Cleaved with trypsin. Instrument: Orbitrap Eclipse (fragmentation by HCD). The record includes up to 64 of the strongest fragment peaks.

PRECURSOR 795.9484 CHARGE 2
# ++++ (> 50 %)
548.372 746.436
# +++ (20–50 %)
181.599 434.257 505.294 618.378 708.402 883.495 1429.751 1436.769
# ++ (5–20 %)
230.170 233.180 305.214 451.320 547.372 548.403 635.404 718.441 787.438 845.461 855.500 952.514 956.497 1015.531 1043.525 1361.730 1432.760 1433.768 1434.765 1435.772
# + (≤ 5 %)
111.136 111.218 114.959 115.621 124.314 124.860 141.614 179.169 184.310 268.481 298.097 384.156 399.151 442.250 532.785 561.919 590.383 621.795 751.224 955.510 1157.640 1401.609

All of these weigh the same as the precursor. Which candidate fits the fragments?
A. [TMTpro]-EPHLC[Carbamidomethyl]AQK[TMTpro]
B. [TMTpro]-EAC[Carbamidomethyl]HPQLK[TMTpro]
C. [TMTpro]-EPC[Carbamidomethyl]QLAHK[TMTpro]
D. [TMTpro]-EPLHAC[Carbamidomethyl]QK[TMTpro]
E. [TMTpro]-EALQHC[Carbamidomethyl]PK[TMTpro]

Candidate E, [TMTpro]-EALQHC[Carbamidomethyl]PK[TMTpro]. Count the b and y ions that match: 3 for A, 4 for B, 3 for C, 3 for D and 12 for E.

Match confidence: confident
Explained peaks: 548.372 [y2]; 746.436 [b4]; 708.402 [y3]; 883.495 [b5]; 618.378 [b3]; 434.257 [b1]; 505.294 [b2]; 1043.525 [b6]; 1015.531 [a6]; 845.461 [y4]; 451.320 [y1]; 855.500 [a5]; 718.441 [a4]; 787.438 [precursor-NH3 2+]; 305.214 [tag ion]; 956.497 [y5-NH3]; 1157.640 [y7]; 590.383 [a3]; 442.250 [b5 2+]; 298.097 [internal HC[Carbamidomethyl]]